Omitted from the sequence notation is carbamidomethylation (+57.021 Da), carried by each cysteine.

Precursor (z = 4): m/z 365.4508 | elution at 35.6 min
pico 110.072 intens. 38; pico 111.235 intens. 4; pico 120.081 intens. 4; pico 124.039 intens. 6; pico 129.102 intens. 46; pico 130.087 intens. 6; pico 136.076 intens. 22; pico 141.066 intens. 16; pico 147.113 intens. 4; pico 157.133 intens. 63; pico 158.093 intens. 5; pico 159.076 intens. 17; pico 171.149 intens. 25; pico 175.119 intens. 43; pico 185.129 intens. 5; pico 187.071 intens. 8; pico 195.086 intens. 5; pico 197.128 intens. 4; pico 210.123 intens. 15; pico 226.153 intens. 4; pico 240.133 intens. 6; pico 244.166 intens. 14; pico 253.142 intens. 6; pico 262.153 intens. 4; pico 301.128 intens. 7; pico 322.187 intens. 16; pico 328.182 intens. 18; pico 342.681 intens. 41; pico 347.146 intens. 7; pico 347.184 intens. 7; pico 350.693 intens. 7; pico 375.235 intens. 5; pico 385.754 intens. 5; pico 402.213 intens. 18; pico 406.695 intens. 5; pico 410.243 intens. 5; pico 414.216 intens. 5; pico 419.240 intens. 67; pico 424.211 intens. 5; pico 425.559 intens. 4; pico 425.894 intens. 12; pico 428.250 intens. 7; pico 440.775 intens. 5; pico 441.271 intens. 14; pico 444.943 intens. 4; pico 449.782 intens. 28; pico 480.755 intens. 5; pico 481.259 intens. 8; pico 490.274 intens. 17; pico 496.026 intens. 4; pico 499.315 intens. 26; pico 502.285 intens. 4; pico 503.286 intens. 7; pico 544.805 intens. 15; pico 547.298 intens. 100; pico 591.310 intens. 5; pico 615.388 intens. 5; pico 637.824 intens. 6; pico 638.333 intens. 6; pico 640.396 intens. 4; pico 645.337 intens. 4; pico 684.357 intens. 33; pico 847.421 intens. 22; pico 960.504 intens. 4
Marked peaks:
mz,ion
110.072,Imm-H
120.081,Imm-F
136.076,Imm-Y
157.133,a2
158.093,y1-17
159.076,GE-28 internal
175.119,y1
185.129,b2
187.071,GE internal
195.086,HG internal
210.123,y3^2+
301.128,YH internal
322.187,y2
342.681,y6^2+
402.213,y3-17
414.216,LYH internal
419.240,y3
424.211,y7^2+
425.559,y11^3+
428.250,LGEK internal
480.755,y8^2+
490.274,y4
544.805,y9^2+
547.298,y5
684.357,y6
847.421,y7
960.504,y8
Sequence: ALGEKLYHGAPFR 99%
PTMs: none
Chemical formula: C68H103N19O17
Calculated monoisotopic mass: 1457.7779 Da
Error: -2.6 ppm
Matched intensity: 63%
Backbone bonds with an ion: 10 of 12
Source protein: Guanidino acid hydrolase, mitochondrial (AGMAT, Q9BSE5)
Neutral mass: 1457.774 Da

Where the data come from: Taxonomy: Homo sapiens. The protein sample was treated with trypsin for digestion. Which fragmentation method? HCD.